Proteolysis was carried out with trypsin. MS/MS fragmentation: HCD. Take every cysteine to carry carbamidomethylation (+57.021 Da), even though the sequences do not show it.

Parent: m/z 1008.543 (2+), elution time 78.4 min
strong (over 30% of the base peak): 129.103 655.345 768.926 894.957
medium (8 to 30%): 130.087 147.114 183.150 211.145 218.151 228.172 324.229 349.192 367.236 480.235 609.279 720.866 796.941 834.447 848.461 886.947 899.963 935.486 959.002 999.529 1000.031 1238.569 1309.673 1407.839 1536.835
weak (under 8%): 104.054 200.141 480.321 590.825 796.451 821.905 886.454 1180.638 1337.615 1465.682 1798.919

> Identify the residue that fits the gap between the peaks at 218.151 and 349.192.
A difference of 131.041 is observed; it matches methionine (M), residue mass 131.040.

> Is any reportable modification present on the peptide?
No.

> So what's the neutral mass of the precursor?
2015.071 Da, found by subtracting 1.00728 from the m/z and multiplying the difference by 2.

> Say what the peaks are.
y1	147.114
y2	218.151
y3	349.192
y4	480.235
y5	609.279
y11	1337.615
y12	1465.682
y15 2+	894.957
y16 2+	959.002
b2	228.172
b13	1536.835
b13 2+	768.926
b14 2+	834.447
b15	1798.919
b15 2+	899.963
b16 2+	935.486
y1-H2O	129.103
y1-NH3	130.087
y2-H2O	200.141
b2-NH3	211.145
p-H2O 2+	999.529
p-NH3 2+	1000.031
internal PLL	324.229
imm(M)	104.054

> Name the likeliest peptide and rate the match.
VKPLLQVSRQEEEMMAK (prob. 0.99)